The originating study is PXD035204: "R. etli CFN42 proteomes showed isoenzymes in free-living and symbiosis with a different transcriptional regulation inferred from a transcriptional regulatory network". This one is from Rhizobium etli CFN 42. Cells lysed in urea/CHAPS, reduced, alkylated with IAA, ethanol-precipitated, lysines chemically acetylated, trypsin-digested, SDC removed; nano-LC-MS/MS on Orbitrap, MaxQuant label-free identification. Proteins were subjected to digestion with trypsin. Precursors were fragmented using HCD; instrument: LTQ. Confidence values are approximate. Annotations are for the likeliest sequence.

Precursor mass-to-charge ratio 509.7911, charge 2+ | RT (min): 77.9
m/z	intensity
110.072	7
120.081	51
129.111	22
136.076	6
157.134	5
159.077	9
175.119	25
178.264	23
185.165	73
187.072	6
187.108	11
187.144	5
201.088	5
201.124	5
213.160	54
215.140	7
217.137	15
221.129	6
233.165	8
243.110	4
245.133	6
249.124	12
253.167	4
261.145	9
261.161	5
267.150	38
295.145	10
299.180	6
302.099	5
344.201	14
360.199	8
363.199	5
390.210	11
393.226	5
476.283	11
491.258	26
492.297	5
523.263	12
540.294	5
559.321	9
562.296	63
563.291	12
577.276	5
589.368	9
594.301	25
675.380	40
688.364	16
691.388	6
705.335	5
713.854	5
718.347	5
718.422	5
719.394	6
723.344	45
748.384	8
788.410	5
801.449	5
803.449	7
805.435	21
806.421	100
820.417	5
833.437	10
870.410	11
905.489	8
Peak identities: 175.119 [y1 +R], 390.210 [y4 +GAS], 491.258 [y5 +T], 562.296 [y6 +A], 675.380 [y7 +L], 806.421 [y8 +M], 905.489 [y9 +V], 213.160 [b2 +LV], 344.201 [b3 +M], 788.410 [y8-H2O], 185.165 [a2], 159.077 [int TG], 217.137 [int ML-CO], 245.133 [int ML]
Hits:
#1 LVMLATGASR (99%)
PTMs: none; Calculated monoisotopic mass: 1017.5641 Da; Intensity explained: 46%; Backbone bonds with an ion: 7 of 9; Source protein: Lysyl-tRNA synthetase protein (genX, Q2K301); Organism: Rhizobium etli